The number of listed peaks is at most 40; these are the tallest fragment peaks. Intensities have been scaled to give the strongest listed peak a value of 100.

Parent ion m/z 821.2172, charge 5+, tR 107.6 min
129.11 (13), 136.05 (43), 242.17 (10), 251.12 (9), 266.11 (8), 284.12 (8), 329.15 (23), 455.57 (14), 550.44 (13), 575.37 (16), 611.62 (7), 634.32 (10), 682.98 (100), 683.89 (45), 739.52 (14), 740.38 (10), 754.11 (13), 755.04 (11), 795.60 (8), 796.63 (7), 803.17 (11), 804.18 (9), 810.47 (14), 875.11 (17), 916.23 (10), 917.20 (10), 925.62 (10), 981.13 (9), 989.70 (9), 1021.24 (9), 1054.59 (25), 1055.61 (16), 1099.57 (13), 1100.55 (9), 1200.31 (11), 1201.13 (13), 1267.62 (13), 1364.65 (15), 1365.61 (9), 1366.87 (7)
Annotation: 329.15 y3, 803.17 y7, 1099.57 y10, 550.44 y10++, 1267.62 y12, 634.32 y12++, 1364.65 y13, 682.98 y13++, 739.52 y14++, 611.62 y18+++, 251.12 b2, 754.11 b12++, 810.47 b13++, 875.11 b14++, 925.62 b15++, 1200.31 b20++, 1054.59 b8 or b17++, 136.05 Y immonium, 1100.55 y10 M+1, 1365.61 y13 M+1
Interpretation: LHEDFIWLHDSLIETEEYAGLIIPPAPAKPDFDGPR
Estimated confidence: 90%
Could also be: none in contention
Modifications: none; Calculated monoisotopic mass: 4101.0524 Da; Error: -0.7 ppm; Share of listed intensity explained: 61%; Cleavages seen: 13 of 35; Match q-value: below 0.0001; Protein: Sorting nexin (snx5.S, A0A1L8G1U3); Residues: 82-117; Organism: Xenopus laevis; Observed mass: 4101.050 Da

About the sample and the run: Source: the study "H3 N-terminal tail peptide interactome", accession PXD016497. In terms of species, the sample is from Xenopus laevis. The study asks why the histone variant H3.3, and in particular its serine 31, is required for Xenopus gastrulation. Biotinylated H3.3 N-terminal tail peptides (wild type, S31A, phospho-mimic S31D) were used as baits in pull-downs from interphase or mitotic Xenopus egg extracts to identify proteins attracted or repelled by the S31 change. Sample details: material: egg extract; extract: biotinylated H3.3 N-terminal tail peptide pull-down, streptavidin beads. Digest: trypsin. Spectra from Orbitrap Fusion, fragmentation method HCD. Fragment masses are of low resolution, good to about 0.5 m/z.